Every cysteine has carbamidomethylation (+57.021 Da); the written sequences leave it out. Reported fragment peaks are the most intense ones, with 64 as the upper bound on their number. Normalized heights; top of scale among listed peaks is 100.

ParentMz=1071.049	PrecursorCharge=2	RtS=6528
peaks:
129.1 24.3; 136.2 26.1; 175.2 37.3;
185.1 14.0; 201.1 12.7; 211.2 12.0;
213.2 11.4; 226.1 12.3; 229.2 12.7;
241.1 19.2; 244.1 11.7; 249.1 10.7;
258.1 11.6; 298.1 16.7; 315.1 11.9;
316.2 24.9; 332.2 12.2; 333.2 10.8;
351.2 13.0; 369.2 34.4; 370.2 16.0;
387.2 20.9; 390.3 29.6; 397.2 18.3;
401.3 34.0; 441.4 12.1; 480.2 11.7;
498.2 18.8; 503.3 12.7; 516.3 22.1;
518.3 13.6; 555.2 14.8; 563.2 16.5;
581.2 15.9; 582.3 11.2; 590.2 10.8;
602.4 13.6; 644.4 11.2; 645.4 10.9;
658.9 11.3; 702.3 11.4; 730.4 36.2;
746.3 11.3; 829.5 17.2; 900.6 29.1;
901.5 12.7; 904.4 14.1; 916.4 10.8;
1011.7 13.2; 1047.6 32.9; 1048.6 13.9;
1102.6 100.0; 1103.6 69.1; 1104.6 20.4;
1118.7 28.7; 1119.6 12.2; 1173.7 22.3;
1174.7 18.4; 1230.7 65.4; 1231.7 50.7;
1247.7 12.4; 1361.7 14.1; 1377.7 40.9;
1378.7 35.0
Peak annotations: y9 1102.6, y9 iso1 1103.6, y11 1230.7, y11 iso1 1231.7, y12 1377.7, y1 175.2, y12 iso1 1378.7, y3 401.3, b3 316.2, y10 1173.7, b5 or y4 516.3, a4 387.2, b2-H2O 241.1, b5-H2O 498.2, y10 iso1 1174.7, b4-H2O 397.2, b3-H2O 298.1, b7-H2O 746.3, y5 644.4
Assignment: EEGVTTFFGAPTFLQDIIR [0.99]
PTMs: none
Theoretical neutral mass: 2140.0841 Da
Bond coverage: 8 of 18
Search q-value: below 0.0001
Neutral mass: 2140.083 Da

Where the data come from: The sample under study is from Mycolicibacterium smegmatis. The sample: material: whole cells; medium: Middlebrook 7H9; time: mid-exponential phase (OD600 0.8); genotype: nagA deletion mutant. Digestion protease: trypsin. Recorded on Orbitrap Fusion. Fragments were measured at unit resolution, so match them within 0.5 m/z.